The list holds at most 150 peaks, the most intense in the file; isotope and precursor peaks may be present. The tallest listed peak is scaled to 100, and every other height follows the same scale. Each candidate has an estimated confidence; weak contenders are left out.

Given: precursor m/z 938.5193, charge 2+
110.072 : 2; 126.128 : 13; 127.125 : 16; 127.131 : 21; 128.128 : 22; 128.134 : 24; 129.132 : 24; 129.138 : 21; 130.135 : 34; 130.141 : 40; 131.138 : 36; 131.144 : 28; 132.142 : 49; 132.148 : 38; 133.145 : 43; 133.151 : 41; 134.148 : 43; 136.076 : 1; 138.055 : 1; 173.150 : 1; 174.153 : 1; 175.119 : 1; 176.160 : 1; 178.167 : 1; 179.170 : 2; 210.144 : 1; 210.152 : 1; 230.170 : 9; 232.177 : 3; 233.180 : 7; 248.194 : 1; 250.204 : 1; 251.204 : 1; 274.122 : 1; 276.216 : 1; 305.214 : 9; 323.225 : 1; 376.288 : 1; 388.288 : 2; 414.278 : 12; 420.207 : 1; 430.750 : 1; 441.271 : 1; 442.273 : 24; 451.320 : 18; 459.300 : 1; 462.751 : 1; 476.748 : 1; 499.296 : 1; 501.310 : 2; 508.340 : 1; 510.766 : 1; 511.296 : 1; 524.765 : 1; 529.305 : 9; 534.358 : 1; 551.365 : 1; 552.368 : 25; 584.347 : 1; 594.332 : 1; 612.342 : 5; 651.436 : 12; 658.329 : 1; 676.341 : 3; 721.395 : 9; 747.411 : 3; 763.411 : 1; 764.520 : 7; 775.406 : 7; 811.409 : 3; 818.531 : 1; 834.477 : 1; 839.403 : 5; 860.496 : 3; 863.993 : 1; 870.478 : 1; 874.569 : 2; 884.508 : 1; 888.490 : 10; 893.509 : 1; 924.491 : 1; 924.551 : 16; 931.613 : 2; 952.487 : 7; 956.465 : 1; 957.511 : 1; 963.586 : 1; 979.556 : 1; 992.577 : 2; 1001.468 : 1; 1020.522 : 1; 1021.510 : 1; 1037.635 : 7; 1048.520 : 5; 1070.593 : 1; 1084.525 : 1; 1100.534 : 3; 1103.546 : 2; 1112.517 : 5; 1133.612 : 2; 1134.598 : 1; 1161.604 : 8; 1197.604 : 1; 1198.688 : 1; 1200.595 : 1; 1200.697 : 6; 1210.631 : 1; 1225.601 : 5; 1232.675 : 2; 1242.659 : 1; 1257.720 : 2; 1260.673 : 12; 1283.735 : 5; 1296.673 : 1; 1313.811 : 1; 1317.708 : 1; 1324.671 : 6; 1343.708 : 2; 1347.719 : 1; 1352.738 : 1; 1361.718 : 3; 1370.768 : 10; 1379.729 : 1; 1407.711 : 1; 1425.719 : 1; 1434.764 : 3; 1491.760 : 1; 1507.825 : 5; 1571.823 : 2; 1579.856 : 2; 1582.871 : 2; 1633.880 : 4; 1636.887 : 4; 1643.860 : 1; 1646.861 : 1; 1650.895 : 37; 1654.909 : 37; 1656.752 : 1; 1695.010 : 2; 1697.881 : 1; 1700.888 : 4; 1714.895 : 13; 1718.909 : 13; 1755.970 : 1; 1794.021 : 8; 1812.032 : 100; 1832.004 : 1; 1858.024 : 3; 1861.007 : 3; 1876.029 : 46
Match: (tmtpro)-HSM(ox)YIC(cam)LVTK(tmtpro)
Match confidence: 0.99
PTMs: a TMTpro tag on the N-terminus, oxidation on M3, carbamidomethylation on C6 and a TMTpro tag on K10; Error: -0.2 ppm; Intensity explained: 70%; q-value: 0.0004; Protein: Titin (TTN, A0A9F5I8Y1); Residues: 4412-4421; Species: Python bivittatus; Measured neutral mass: 1875.024 Da
Labelled peaks:
  110.072 immonium H
  126.128 reporter
  127.125 reporter
  127.131 reporter
  128.128 reporter
  128.134 reporter
  129.132 reporter
  129.138 reporter
  130.135 reporter
  130.141 reporter
  131.138 reporter
  131.144 reporter
  132.142 reporter
  132.148 reporter
  133.145 reporter
  133.151 reporter
  134.148 reporter
  136.076 immonium Y
  305.214 cleaved tag
  414.278 a1
  442.273 b1
  451.320 y1
  476.748 b5^2
  501.310 a2
  511.296 b2-H2O
  529.305 b2
  534.358 y2-H2O
  552.368 y2
  612.342 b3-CH4SO
  651.436 y3
  658.329 b3-H2O
  676.341 b3
  764.520 y4
  775.406 b4-CH4SO
  811.409 a4
  839.403 b4
  888.490 b5-CH4SO
  924.491 a5
  924.551 y5
  952.487 b5
  1037.635 y6
  1048.520 b6-CH4SO
  1084.525 a6
  1112.517 b6
  1161.604 b7-CH4SO
  1197.604 a7
  1200.697 y7
  1225.601 b7
  1260.673 b8-CH4SO
  1283.735 y8-CH4SO
  1296.673 a8
  1324.671 b8
  1361.718 b9-CH4SO
  1370.768 y9-CH4SO
  1407.711 b9-H2O
  1425.719 b9
  1434.764 y9
  1876.029 precursor

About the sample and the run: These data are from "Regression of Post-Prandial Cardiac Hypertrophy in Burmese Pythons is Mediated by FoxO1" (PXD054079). The sample is from Python bivittatus. Sample conditions: material: heart ventricle tissue; mixed: pooled feeding timepoints (TMT multiplex). Peptides were generated by digestion with trypsin. Instrument | Q Exactive HF-X. The software merged each recognised isotope cluster into one peak at charge 1.